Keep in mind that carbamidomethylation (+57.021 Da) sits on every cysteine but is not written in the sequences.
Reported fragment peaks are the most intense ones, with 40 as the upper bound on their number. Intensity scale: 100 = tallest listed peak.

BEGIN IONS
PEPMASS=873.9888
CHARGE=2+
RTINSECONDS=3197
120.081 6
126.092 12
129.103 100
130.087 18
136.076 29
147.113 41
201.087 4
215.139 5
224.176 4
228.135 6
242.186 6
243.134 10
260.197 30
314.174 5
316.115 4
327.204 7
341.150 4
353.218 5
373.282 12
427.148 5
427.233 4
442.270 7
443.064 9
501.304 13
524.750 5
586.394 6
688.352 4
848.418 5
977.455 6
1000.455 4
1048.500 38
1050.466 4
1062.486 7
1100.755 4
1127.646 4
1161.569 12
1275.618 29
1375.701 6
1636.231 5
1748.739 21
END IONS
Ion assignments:
147.113  y1 +K
260.197  y2 +I
373.282  y3 +I
586.394  y5 +NV
242.186  b2 +KL
442.270  b4 +EA
848.418  b7 +YQD
977.455  b8 +E
1048.500  b9 +A
524.750  b9++
1161.569  b10 +L
1275.618  b11 +N
129.103  y1-H2O
130.087  y1-NH3
224.176  b2-H2O
353.218  b3-H2O
201.087  internal EA
215.139  internal LE-CO
228.135  internal LN
243.134  internal LE
314.174  internal LEA
316.115  internal DEA
327.204  internal LNV
136.076  imm. Y
Putative IDs:
1. KLEAYQDEALNVIIK (prob. 99%)
Mods: none
Molecular formula: C79H131N19O25
Calculated monoisotopic mass: 1745.9564 Da
Share of listed intensity explained: 78%
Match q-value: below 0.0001
Precursor neutral mass: 1745.963 Da
Order taken from the database: K1-L2, E3-A4, Y5-D7

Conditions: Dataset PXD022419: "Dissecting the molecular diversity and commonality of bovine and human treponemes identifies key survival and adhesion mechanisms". Recorded for this sample: material: cell pellet. Proteolytic enzyme: trypsin. MS instrument: Q Exactive.